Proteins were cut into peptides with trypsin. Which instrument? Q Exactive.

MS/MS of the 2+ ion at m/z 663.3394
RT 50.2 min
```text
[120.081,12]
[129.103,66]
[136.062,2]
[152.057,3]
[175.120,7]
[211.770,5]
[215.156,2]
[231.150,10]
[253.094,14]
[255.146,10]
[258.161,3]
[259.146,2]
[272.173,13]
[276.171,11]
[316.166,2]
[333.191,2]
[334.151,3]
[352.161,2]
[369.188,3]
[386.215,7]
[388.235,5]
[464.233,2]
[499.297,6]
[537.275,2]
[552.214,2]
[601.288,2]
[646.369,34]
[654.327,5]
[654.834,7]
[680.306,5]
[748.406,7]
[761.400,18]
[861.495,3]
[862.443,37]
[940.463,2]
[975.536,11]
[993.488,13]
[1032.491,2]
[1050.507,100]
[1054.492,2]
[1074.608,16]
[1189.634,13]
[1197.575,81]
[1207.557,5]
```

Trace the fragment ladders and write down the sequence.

Precursor neutral mass is 1324.664 Da (m/z 663.3394, charge state 2+).

From the C-terminus, the y series, with water plus one proton (19.018) as its origin:
y1 175.120: +156.102 = R
y2 272.173: +97.053 = P
y3 386.215: +114.042 = N
y4 499.297: +113.082 = L/I
y5 646.369: +147.072 = F
y6 761.400: +115.031 = D
y7 862.443: +101.043 = T
y8 993.488: +131.045 = M
y9 1050.507: +57.019 = G
y10 1197.575: +147.068 = F
The last y ion falls 128.10 short of MH+, which corresponds to K

Here is the b series, read from the N-terminus and starting from a proton (1.007):
b2 276.171: +275.164 = a gap consistent with F + K
b3 333.191: +57.020 = G
b4 464.233: +131.042 = M
b6 680.306: +216.073 = a gap consistent with D + T, or E + S
b8 940.463: +260.157 = a gap consistent with F + L/I
b9 1054.492: +114.029 = N
Going from the last b ion to the whole peptide (MH+ minus water): 253.17 = a gap consistent with P + R

The matching peptide is KFGMTDFINPR; 1324.660 Da is its calculated mass. The mass differences alone cannot distinguish L from I.

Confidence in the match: firm
Fragment annotation: 120.081 (immonium F); 175.120 (y1); 255.146 (y2-NH3); 258.161 (b2-H2O); 259.146 (b2-NH3); 272.173 (y2); 276.171 (b2); 316.166 (b3-NH3); 333.191 (b3); 369.188 (y3-NH3); 386.215 (y3); 464.233 (b4); 499.297 (y4); 646.369 (y5); 654.327 (parent-H2O++); 654.834 (parent-NH3++); 680.306 (b6); 761.400 (y6); 862.443 (y7); 940.463 (b8); 993.488 (y8); 1032.491 (y9-H2O); 1050.507 (y9); 1054.492 (b9); 1197.575 (y10)